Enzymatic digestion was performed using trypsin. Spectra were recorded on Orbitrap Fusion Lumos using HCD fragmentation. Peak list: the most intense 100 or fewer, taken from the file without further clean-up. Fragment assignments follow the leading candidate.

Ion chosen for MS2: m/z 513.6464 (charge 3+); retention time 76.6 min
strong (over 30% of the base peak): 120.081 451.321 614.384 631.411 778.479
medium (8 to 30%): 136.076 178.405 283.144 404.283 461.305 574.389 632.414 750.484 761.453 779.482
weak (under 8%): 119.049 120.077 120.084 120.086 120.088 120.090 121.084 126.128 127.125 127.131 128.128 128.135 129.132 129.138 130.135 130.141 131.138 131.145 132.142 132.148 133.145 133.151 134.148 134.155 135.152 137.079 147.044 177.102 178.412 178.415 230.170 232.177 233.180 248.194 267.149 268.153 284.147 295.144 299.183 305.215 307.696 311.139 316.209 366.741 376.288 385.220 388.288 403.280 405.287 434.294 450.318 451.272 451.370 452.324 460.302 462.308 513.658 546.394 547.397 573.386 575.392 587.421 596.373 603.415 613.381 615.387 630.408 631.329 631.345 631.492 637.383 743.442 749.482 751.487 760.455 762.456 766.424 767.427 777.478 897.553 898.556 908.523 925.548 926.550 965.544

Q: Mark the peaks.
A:
ion	m/z
imm F	120.08
reporter ion	126.13
reporter ion	127.13
reporter ion	127.13
reporter ion	128.13
reporter ion	128.14
reporter ion	129.13
reporter ion	129.14
reporter ion	130.14
reporter ion	130.14
reporter ion	131.14
reporter ion	131.15
reporter ion	132.14
reporter ion	132.15
reporter ion	133.15
reporter ion	133.15
reporter ion	134.15
reporter ion	134.16
reporter ion	135.15
imm Y	136.08
imm Y M+1	137.08
internal FF-CO	267.15
internal FF-CO M+1	268.15
internal FY-CO	283.14
internal FY-CO M+1	284.15
internal FF	295.14
y2-NH3²⁺	299.18
intact tag	305.22
y2²⁺	307.70
internal FY	311.14
a1	376.29
b1	404.28
b1 M+1	405.29
y1-NH3	434.29
y1	451.32
y1 M+1	452.32
b2	461.31
b2 M+1	462.31
a3	546.39
a3 M+1	547.40
b3	574.39
b3 M+1	575.39
y2-H2O	596.37
a4	603.42
y2	614.38
y2 M+1	615.39
b4	631.41
b4 M+1	632.41
y3-H2O	743.44
a5	750.48
a5 M+1	751.49
y3	761.45
y3 M+1	762.46
b5	778.48
b5 M+1	779.48
a6	897.55
a6 M+1	898.56
y4	908.52
b6	925.55
b6 M+1	926.55
y5	965.54

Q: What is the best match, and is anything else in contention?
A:
1. [+304.2071]-VGLGFFYK[+304.2071]	firm

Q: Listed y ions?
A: y1, y2, y3, y4 and y5.

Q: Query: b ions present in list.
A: b1, b2, b3, b4, b5 and b6.